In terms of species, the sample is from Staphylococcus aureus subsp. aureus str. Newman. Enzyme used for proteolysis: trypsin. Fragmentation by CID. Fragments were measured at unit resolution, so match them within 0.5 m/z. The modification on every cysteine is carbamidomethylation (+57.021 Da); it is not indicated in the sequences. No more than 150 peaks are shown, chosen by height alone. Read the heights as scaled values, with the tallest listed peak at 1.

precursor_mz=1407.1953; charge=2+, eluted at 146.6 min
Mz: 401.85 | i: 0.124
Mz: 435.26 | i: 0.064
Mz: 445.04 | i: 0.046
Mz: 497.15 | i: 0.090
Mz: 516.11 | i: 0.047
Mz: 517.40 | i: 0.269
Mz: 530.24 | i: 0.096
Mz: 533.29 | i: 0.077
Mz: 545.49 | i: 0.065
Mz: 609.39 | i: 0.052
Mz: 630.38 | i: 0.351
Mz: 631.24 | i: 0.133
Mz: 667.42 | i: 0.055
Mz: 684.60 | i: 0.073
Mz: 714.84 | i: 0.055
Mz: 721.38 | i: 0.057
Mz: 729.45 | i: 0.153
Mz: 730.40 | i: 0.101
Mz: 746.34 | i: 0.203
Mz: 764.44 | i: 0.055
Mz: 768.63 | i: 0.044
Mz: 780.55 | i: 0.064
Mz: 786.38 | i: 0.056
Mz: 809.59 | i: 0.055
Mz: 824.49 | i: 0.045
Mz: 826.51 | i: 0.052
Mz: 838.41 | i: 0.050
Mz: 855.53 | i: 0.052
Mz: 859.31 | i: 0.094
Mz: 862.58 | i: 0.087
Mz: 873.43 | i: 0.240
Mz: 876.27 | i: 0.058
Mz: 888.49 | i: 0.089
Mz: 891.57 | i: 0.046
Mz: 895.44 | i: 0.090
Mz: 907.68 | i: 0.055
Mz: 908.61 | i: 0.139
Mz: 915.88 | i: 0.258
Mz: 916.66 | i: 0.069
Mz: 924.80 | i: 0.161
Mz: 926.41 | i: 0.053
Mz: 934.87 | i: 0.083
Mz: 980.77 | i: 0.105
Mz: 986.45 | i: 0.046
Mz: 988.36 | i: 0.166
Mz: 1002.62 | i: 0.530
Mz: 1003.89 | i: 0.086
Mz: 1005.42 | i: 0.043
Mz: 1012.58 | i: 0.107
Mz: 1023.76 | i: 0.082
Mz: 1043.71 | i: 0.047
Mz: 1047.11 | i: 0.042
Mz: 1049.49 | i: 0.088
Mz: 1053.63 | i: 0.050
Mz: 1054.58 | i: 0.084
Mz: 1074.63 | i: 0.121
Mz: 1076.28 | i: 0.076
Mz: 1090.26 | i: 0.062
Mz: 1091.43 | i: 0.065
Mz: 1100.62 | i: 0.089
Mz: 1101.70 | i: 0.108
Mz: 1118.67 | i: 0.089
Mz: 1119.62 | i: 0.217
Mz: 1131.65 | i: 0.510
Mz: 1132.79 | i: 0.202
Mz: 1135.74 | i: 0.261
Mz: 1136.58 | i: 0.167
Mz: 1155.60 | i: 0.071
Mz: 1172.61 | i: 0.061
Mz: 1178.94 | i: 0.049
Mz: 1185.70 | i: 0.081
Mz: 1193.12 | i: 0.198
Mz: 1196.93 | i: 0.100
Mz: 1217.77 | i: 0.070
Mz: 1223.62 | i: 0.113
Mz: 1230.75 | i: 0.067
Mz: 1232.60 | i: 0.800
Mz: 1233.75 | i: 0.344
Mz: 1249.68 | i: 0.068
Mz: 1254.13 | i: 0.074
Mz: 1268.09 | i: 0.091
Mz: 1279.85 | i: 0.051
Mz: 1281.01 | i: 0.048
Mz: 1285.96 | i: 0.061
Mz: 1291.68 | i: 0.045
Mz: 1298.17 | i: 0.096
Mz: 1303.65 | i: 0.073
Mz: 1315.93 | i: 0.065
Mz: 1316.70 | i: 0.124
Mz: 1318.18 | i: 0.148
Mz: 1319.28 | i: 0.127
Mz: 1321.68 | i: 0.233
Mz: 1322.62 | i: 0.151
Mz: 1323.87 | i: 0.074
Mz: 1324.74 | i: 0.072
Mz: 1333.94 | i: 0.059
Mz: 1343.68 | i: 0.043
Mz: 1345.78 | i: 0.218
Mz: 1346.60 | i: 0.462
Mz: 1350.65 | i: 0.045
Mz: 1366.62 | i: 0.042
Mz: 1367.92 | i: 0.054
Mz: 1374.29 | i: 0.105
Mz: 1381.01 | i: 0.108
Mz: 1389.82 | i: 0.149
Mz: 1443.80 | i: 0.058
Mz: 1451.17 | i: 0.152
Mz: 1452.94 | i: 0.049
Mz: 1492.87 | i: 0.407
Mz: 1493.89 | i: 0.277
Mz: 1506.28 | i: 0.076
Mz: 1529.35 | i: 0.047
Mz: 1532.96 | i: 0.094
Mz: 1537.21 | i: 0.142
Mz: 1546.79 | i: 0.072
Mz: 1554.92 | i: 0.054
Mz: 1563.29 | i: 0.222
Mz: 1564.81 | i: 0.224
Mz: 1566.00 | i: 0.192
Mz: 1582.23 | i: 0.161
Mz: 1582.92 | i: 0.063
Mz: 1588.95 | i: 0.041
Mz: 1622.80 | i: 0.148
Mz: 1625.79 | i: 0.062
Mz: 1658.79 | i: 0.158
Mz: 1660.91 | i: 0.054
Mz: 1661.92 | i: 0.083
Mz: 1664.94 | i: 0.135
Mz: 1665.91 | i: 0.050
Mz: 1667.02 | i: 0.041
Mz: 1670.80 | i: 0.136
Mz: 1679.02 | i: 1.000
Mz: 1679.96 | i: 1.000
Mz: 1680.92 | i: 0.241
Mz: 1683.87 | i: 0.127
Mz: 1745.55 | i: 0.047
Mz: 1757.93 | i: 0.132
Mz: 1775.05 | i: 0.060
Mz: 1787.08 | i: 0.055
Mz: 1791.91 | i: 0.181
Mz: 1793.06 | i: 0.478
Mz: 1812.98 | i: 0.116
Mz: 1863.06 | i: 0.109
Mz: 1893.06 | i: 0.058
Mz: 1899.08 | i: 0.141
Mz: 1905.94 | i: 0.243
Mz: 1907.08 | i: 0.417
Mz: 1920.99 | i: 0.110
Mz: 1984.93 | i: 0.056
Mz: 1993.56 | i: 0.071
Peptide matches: {"TNYTVDTLNLGEFITESGEVIDNLR": "firm, 99%"}
PTMs: none
Chemical formula: C122H193N31O45
Theoretical neutral mass: 2812.3767 Da
Share of listed intensity explained: 43%
Bond coverage: 12 of 24
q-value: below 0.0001
From protein: Uncharacterized protein (NWMN_0011, A0A0H3KD65)
Location: 2-26
Organism: Staphylococcus aureus
Observed mass: 2812.376 Da
Stretches of unproven order: T1-L8, G11-E12, G18-E19, D22-R25
Annotated peaks: 1679.96 y15 M+1, 1679.02 y15, 1232.60 y11, 1002.62 y9, 1131.65 y10, 1492.87 y13, 630.38 y5, 1233.75 y11 M+1, 1493.89 y13 M+1, 517.40 y4, 1135.74 b10, 1905.94 y17, 1321.68 b12, 1564.81 b14-NH3, 1345.78 y12, 1132.79 y10 M+1, 1566.00 b14-NH3 M+1, 1791.91 y16, 1136.58 b10 M+1, 729.45 y6, 1322.62 b12 M+1, 1899.08 b17, 908.61 b8, 1664.94 b15-H2O, 631.24 y5 M+1, 1118.67 b10-NH3, 1661.92 y15-NH3, 1303.65 b12-H2O, 1775.05 y16-NH3, 1660.91 y15-H2O, 891.57 b8-NH3, 1005.42 b9-NH3